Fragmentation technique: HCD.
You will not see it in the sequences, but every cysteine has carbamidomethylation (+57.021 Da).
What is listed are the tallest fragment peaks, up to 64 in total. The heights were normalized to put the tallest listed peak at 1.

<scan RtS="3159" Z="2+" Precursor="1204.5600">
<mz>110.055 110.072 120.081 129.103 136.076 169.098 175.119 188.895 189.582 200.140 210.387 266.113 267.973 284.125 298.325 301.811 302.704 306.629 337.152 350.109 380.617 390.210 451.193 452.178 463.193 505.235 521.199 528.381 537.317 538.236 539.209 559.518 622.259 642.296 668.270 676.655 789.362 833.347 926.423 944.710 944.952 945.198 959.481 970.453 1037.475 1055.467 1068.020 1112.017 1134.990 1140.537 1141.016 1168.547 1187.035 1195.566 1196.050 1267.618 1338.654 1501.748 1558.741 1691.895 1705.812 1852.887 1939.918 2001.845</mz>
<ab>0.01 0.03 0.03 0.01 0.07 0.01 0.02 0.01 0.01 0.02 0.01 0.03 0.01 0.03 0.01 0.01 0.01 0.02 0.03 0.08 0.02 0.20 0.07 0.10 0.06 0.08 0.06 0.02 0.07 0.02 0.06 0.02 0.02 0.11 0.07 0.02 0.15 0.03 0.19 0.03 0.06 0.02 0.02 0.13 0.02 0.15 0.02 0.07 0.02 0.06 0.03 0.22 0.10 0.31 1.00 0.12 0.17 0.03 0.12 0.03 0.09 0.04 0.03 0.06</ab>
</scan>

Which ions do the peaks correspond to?
y1 at 175.12; y3 at 390.21; y4 at 505.24; y5 at 642.30; y6 at 789.36; y7 at 926.42; y8 at 1055.47; y9 at 1168.55; y10 at 1267.62; y11 at 1338.65; y13 at 1558.74; y14 at 1705.81; y15 at 1852.89; y16 at 1939.92; y16++ at 970.45; y19++ at 1112.02; y20++ at 1140.54; b3-NH3 at 266.11; b4-NH3 at 337.15; b5-H2O at 451.19; b5-NH3 at 452.18; b6-NH3 at 539.21; b8-NH3 at 833.35; precursor-NH3++ at 1196.05; int PA at 169.10; int PAD at 284.13; Imm-H at 110.07; Imm-F at 120.08; Imm-Y at 136.08

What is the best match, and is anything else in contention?
QGPADSFFGYAVLEHFHDNTR (confident, 99%)

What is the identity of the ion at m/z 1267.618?
m/z 1267.618: y10, the last 10 residues (VLEHFHDNTR), charge 1+.

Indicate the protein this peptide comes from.
Integrin alpha-9 (ITGA9, Q13797), residues 41 to 61.